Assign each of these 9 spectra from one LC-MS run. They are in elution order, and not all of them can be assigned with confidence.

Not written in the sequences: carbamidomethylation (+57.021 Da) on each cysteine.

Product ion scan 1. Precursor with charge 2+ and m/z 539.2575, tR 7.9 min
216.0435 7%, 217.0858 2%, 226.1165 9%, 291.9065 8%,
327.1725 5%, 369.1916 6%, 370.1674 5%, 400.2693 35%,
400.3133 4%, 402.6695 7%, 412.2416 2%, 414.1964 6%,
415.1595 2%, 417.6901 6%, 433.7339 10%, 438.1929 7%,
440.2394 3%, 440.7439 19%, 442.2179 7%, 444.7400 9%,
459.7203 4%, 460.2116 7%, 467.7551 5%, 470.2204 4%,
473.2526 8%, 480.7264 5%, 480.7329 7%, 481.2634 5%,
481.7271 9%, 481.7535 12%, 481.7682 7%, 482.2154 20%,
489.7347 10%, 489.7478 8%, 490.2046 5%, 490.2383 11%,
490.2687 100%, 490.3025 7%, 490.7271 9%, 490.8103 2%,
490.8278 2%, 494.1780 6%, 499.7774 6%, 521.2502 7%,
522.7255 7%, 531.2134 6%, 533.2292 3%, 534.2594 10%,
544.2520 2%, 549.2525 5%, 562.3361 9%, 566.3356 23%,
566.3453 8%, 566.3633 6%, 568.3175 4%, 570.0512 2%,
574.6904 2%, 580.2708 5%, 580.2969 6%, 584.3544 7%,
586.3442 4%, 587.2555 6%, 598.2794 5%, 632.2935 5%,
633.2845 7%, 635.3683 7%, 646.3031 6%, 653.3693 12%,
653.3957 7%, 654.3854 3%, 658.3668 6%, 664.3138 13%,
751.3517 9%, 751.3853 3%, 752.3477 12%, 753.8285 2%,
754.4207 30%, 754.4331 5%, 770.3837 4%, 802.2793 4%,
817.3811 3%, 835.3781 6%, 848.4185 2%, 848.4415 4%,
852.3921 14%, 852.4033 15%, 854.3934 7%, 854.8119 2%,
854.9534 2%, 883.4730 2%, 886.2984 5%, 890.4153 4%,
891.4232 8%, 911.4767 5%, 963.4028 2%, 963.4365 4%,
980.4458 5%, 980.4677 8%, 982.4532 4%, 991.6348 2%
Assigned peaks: 400.27 [y(3)], 664.31 [y(5)], 751.35 [y(6)], 852.39 [y(7)], 980.45 [y(8)], 490.73 [y(8)^2+], 226.12 [b(2)], 414.20 [b(4)], 549.25 [y(4)-H2O], 566.35 [y(5)-H3PO4], 646.30 [y(5)-H2O], 653.37 [y(6)-H3PO4], 754.42 [y(7)-H3PO4], 835.38 [y(7)-NH3], 417.69 [y(7)-H2O^2+], 963.44 [y(8)-NH3], 481.73 [y(8)-H2O^2+], 482.22 [y(8)-NH3^2+], 580.27 [b(6)-H3PO4], 490.27 [precursor-H3PO4^2+], 490.20 [PS[Phospho]PK internal]
Putative peptide: PQTSPS[Phospho]PKR - confident, 99%
Chemical formula: C42H73N14O17P; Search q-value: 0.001; Protein match: Adenylyl cyclase-associated protein 1 (CAP1, Q01518)

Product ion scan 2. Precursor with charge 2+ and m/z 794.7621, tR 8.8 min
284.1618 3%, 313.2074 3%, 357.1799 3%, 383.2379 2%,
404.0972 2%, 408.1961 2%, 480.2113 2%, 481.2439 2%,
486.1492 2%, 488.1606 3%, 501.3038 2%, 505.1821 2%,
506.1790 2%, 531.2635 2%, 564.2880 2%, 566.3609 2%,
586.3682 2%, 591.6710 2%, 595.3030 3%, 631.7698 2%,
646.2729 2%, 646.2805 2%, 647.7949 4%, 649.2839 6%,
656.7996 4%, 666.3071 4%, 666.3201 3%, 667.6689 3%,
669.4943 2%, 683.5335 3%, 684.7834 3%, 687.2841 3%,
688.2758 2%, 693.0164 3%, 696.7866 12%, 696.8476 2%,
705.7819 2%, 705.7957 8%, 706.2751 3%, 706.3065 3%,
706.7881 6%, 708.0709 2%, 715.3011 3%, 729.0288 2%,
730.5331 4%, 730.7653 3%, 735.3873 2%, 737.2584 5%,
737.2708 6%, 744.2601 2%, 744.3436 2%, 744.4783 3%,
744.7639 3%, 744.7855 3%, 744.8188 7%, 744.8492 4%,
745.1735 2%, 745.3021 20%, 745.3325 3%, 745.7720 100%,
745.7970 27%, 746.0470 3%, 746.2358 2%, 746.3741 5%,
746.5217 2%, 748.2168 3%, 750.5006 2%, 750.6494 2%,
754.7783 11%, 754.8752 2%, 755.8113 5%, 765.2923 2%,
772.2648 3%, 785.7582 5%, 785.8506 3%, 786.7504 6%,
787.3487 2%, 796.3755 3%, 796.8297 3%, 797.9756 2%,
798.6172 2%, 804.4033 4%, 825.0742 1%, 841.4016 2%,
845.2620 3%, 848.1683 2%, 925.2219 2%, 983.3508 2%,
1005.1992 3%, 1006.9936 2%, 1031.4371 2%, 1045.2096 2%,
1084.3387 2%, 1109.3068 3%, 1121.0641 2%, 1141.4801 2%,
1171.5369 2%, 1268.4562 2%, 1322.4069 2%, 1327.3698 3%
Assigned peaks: 505.18 [y(3)], 748.22 [y(4)], 845.26 [y(5)], 1109.31 [y(7)], 313.21 [b(2)], 480.21 [b(3)], 744.26 [b(5)], 1084.34 [b(7)], 1327.37 [b(8)], 488.16 [y(3)-NH3], 506.18 [y(7)-H3PO4^2+], 646.28 [b(5)-H3PO4], 745.77 [precursor-H3PO4^2+], 785.76 [precursor-H2O^2+], 848.17 [PS[Phospho]PY[Phospho]Y[Phospho] internal]
Putative peptide: RRS[Phospho]PS[Phospho]PY[Phospho]Y[Phospho]SR - possible, 50%

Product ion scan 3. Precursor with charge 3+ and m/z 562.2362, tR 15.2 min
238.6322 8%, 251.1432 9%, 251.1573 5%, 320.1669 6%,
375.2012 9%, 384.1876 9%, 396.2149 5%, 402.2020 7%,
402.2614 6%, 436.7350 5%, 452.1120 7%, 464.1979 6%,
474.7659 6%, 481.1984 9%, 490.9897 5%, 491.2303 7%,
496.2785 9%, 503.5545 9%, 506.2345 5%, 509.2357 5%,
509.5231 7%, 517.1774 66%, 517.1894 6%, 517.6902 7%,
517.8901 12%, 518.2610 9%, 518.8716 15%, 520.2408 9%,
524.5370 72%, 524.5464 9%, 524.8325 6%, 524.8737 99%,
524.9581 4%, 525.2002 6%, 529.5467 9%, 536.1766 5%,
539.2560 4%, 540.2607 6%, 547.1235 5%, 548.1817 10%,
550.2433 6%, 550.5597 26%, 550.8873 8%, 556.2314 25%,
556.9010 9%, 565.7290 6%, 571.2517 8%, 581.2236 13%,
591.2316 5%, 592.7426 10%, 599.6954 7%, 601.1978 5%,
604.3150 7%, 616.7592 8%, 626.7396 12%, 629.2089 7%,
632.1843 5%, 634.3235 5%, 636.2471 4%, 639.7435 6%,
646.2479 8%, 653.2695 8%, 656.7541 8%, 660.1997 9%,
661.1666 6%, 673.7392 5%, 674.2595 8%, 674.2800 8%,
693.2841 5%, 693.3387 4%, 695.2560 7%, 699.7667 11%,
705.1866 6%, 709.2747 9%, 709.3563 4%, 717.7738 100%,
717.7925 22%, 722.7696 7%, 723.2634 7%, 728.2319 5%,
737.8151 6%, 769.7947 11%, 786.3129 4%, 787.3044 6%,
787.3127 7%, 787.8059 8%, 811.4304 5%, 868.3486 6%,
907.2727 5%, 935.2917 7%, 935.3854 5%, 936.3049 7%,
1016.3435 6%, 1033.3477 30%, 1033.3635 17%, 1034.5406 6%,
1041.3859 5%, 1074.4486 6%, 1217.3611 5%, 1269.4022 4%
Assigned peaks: 936.30 [y(7)], 1033.36 [y(8)], 674.28 [y(11)^2+], 717.79 [y(12)^2+], 786.31 [y(13)^2+], 524.55 [y(13)^3+], 375.20 [b(7)^2+], 709.27 [y(12)-NH3^2+], 320.17 [b(3)-H2O], 506.23 [b(5)-H2O], 634.32 [b(6)-H2O], 556.23 [precursor-H2O^3+]
Putative peptide: IHSGEKPYVCDYCG - unlikely, 35%

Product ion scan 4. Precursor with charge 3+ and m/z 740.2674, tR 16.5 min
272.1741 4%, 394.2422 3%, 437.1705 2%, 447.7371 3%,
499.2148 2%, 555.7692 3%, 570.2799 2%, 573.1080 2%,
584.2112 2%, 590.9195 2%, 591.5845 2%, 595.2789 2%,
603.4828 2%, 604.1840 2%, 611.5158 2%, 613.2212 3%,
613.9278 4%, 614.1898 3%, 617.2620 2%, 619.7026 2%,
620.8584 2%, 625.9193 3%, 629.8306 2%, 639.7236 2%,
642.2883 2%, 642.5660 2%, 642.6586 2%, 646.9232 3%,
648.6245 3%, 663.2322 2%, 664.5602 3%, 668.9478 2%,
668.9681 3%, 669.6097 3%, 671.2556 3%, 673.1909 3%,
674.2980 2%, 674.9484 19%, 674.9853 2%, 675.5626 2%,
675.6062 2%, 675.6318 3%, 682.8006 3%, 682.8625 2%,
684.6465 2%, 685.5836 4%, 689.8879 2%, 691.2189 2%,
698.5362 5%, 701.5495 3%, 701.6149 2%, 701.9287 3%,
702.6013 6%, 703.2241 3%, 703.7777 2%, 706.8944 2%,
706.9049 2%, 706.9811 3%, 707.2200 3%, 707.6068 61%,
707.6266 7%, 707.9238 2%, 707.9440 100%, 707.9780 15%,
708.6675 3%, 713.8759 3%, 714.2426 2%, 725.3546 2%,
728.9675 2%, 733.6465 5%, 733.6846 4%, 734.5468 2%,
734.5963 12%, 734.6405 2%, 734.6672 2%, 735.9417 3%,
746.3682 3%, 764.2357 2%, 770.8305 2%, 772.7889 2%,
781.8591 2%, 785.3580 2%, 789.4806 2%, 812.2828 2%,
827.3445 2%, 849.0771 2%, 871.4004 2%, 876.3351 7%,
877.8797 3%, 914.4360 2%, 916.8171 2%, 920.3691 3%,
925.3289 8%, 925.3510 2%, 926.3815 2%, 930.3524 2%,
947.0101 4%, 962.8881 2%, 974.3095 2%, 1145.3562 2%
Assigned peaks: nothing assigned
Putative peptide: unidentified

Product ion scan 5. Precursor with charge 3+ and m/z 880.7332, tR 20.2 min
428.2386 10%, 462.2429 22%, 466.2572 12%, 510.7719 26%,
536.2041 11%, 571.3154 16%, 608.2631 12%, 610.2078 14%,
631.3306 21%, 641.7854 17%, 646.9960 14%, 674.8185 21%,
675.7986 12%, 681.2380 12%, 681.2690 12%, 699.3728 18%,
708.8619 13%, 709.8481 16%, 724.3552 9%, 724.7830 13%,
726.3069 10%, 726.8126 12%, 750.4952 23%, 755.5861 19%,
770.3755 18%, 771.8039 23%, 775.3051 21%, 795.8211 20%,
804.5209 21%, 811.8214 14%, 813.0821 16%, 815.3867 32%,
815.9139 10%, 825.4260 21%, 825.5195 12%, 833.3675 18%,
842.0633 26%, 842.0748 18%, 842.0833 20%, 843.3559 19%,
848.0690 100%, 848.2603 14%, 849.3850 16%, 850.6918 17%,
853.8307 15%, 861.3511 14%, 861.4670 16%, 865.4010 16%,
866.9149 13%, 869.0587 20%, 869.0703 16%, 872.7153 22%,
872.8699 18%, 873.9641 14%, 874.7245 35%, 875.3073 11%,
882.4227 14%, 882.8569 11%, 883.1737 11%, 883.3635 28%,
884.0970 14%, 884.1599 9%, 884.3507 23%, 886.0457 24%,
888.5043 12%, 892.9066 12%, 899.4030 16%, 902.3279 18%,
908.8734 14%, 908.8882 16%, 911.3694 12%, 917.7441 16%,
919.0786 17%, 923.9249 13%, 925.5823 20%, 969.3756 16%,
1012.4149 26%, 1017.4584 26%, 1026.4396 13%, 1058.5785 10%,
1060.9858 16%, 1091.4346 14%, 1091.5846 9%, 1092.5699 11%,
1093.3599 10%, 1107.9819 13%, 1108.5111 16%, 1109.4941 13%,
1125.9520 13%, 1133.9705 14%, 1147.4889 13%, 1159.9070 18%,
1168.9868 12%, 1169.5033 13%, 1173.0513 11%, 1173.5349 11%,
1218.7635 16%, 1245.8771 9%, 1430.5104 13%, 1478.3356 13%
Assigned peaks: 608.26 [y(6)], 911.37 [y(9)], 1012.41 [y(10)], 724.78 [y(14)^2+], 775.31 [y(15)^2+], 908.89 [y(18)^2+], 1107.98 [y(22)^2+], 510.77 [b(10)^2+], 1091.58 [b(11)], 865.40 [b(17)^2+], 675.80 [y(14)-H3PO4^2+], 726.31 [y(15)-H3PO4^2+], 631.33 [b(13)-H3PO4^2+], 848.07 [precursor-H3PO4^3+], 874.72 [precursor-H2O^3+], 726.81 [y(15)-H3PO4^2+ iso1]
Putative peptide: PAEKPAETPVATS[Phospho]PTATDSTSGDSSR - possible, 60%

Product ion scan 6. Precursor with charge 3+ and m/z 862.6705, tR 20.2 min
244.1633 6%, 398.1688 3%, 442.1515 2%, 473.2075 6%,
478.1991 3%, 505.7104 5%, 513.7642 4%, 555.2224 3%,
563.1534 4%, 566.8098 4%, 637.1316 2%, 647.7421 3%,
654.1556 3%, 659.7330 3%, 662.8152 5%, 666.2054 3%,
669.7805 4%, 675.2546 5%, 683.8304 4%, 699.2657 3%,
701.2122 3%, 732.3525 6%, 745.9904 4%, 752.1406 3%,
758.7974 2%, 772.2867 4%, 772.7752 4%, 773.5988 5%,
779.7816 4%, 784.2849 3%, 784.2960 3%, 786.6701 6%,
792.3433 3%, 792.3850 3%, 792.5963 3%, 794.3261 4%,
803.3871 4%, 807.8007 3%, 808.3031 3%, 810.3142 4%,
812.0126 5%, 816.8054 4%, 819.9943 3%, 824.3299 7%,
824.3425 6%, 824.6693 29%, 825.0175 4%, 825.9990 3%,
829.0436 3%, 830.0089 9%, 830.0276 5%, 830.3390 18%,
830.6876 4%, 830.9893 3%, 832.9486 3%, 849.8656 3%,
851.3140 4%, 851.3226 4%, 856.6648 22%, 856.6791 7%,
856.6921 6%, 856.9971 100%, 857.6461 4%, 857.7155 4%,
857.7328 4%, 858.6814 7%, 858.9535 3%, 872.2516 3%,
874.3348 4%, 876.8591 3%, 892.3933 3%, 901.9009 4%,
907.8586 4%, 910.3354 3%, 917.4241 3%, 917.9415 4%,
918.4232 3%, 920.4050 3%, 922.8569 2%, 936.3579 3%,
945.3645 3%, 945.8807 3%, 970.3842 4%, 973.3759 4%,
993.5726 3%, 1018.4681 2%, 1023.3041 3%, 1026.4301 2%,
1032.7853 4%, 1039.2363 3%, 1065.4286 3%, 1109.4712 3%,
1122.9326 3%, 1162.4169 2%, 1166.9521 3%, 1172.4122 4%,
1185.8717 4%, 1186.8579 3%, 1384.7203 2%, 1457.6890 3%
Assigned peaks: 244.16 [y(2)], 555.22 [y(5)], 699.27 [y(7)], 478.20 [y(9)^2+], 1026.43 [y(10)], 683.83 [y(13)^2+], 732.35 [y(14)^2+], 917.94 [y(17)^2+], 752.14 [b(5)], 810.31 [y(8)-NH3], 654.16 [b(5)-H3PO4], 666.21 [b(10)-NH3^2+], 675.25 [b(11)-H3PO4^2+], 772.29 [b(12)-NH3^2+], 807.80 [b(13)-NH3^2+], 1122.93 [b(20)-H3PO4^2+], 830.01 [precursor-H3PO4^3+], 856.66 [precursor-H2O^3+], 857.00 [precursor-NH3^3+], 808.30 [b(13)-NH3^2+ iso1], 830.34 [precursor-H3PO4^3+ iso1]
Putative peptide: QES[Phospho]CS[Phospho]PHHPQVLAQQGSGSS[Phospho]PK - unlikely, 35%; else QES[Phospho]CS[Phospho]PHHPQVLAQQGSGS[Phospho]SPK - unlikely, 5%
Same sequence; the site is what is uncertain.

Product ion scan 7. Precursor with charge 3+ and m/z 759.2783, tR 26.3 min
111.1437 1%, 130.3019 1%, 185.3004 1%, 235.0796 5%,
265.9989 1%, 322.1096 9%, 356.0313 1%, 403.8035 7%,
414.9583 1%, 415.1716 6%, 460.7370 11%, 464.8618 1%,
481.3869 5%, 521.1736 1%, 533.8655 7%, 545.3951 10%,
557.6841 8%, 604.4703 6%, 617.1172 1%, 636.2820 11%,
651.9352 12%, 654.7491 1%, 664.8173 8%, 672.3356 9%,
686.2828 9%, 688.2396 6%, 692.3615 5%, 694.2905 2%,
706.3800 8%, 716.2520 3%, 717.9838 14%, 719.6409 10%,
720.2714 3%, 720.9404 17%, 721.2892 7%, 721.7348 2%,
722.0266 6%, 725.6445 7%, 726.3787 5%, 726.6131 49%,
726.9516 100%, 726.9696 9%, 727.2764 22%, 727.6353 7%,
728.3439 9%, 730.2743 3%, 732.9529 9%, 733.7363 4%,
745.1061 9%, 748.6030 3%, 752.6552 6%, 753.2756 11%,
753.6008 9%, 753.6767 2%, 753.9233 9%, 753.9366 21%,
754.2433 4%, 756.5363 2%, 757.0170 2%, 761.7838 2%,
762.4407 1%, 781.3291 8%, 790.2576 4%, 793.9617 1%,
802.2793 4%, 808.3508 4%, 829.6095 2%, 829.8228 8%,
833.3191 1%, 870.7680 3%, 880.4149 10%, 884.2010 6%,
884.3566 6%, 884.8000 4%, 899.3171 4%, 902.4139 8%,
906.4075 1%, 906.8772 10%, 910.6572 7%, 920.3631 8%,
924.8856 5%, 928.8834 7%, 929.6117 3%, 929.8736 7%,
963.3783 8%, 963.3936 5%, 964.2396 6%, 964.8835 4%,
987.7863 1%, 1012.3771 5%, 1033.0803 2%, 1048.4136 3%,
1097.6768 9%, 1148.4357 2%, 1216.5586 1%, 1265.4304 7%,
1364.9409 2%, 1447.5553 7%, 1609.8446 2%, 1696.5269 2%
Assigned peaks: 557.68 [y(7)^2+], 688.24 [y(9)^2+], 829.82 [y(12)^2+], 928.88 [y(14)^2+], 1012.38 [y(15)^2+], 802.28 [b(7)], 1048.41 [b(9)], 920.36 [y(14)-NH3^2+], 963.38 [y(15)-H3PO4^2+], 235.08 [b(2)-H2O], 322.11 [b(3)-H3PO4], 726.61 [precursor-H3PO4^3+], 753.28 [precursor-H2O^3+], 753.60 [precursor-NH3^3+], 726.95 [precursor-H3PO4^3+ iso1], 753.94 [precursor-NH3^3+ iso1]
Putative peptide: DHS[Phospho]PTPSVFNS[Phospho]DEERY[Phospho]R - possible, 60%

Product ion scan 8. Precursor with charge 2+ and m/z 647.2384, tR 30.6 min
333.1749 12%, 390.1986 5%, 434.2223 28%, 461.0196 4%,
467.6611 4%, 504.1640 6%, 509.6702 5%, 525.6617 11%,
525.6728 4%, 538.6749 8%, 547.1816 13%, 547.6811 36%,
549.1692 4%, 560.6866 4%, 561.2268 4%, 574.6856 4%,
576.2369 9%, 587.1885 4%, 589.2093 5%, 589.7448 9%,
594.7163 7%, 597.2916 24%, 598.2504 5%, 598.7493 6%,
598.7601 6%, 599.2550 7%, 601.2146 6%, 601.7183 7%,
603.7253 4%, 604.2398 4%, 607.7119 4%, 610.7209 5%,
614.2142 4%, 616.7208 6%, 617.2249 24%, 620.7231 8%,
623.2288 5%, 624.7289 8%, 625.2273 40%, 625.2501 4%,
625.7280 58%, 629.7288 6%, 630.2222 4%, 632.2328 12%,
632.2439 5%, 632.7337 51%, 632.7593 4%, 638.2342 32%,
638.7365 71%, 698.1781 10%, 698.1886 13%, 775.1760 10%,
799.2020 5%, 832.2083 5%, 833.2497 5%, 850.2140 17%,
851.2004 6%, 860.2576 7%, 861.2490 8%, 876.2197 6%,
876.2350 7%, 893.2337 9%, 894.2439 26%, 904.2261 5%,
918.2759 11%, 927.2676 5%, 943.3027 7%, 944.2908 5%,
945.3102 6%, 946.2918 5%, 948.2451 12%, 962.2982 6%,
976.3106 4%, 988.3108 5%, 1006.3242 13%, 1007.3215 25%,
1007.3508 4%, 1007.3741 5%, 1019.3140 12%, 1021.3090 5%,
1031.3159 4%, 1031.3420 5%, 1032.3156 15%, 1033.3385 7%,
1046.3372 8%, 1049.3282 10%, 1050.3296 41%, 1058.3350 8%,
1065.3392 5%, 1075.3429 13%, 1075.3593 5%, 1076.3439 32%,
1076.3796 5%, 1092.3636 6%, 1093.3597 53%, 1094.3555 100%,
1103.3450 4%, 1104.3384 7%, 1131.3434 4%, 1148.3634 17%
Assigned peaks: nothing assigned
Putative peptide: no peptide assigned

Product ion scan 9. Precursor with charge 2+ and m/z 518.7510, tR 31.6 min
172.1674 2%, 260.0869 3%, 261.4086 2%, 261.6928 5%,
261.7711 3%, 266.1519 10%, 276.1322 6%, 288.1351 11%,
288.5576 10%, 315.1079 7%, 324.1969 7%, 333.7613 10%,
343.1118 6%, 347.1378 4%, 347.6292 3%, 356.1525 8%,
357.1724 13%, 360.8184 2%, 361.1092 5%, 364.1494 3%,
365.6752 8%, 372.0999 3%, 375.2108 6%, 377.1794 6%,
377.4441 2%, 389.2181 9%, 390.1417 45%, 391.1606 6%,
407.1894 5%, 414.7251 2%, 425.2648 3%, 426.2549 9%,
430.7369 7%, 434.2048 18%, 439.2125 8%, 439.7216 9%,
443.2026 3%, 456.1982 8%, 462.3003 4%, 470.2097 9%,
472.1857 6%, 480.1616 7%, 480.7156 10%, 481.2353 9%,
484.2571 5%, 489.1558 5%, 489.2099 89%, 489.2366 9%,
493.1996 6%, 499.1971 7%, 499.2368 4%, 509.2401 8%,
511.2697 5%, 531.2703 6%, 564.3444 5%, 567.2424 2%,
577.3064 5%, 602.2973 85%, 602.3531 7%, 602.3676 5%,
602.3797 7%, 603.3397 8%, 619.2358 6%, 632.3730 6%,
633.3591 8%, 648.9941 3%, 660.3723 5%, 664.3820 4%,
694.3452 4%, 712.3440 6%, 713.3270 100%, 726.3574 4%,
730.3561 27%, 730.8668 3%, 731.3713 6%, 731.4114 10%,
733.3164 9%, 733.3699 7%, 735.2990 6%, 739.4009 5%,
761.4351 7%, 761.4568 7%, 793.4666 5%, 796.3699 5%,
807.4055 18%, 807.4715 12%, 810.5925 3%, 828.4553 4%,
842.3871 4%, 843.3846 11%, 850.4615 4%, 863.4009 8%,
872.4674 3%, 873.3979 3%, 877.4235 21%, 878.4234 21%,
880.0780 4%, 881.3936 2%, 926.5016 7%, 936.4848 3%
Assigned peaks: 390.14 [y(2)], 489.21 [y(3)], 602.30 [y(4)], 730.36 [y(5)], 365.68 [y(5)^2+], 877.42 [y(6)], 439.21 [y(6)^2+], 434.20 [b(4)], 472.19 [y(3)-NH3], 713.33 [y(5)-NH3], 357.17 [y(5)-NH3^2+], 288.14 [b(3)-H2O], 509.24 [precursor-H2O^2+], 276.13 [FQ internal], 377.18 [TFQ internal], 389.22 [FQI internal], 878.42 [y(6) iso1]
Putative peptide: GTFQIVY[Phospho]K picked at isotope +1 - confident, 99%
Chemical formula: C46H71N10O15P; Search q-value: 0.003; Protein match: THUMP domain-containing protein 1 (THUMPD1, Q9NXG2)

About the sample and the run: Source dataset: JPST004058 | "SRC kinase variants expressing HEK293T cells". Source organism: Homo sapiens. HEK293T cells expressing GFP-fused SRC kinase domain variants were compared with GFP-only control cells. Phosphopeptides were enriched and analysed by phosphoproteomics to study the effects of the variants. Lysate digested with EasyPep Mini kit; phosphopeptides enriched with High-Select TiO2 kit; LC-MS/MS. Recorded for this sample: strain: HEK293T; material: cell lysate; extract: TiO2 phosphopeptide enrichment. The digest was prepared with trypsin.